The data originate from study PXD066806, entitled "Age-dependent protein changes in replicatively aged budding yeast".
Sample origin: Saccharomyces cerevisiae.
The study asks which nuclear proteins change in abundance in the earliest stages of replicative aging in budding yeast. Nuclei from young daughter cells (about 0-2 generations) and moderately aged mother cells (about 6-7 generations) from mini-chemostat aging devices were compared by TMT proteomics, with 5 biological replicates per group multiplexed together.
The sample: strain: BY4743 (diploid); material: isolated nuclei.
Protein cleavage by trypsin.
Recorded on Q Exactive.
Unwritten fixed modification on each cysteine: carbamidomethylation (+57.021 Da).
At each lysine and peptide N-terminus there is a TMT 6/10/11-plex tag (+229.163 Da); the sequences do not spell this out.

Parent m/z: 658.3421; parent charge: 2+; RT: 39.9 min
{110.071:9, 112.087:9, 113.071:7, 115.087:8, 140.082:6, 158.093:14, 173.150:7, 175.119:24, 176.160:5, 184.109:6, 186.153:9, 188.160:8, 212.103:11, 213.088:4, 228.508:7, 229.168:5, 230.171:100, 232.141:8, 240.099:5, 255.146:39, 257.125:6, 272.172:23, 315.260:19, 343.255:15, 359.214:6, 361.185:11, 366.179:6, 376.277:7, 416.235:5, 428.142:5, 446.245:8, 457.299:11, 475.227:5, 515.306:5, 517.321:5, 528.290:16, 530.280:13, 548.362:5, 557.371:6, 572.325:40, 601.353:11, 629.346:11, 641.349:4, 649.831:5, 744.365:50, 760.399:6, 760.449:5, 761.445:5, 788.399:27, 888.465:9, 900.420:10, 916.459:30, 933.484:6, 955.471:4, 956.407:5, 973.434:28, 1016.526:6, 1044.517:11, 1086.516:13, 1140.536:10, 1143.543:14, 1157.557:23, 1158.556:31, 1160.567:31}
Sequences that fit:
1. INDSEQQPR 0.99
PTMs: only the fixed ones
Calculated mass: 1314.6731 Da
Mass error: -2.6 ppm
Share of listed intensity explained: 57%
Protein: Single-stranded nucleic acid-binding protein (SBP1, P10080)
Protein positions: 17-25
Cleavage: one end was not made by the enzyme
Residues whose order the peaks leave open: S4-E5
Peak labels:
175.12  y1
272.17  y2
528.29  y4
744.37  y6
973.43  y8
343.26  b1
457.30  b2
572.33  b3
788.40  b5
916.46  b6
1044.52  b7
158.09  y1-NH3
255.15  y2-NH3
956.41  y8-NH3
641.35  b4-H2O
315.26  a1
888.47  a6
1016.53  a7
649.83  p-NH3 2+
257.13  QQ internal
112.09  R-NH3 immonium
230.17  tag ion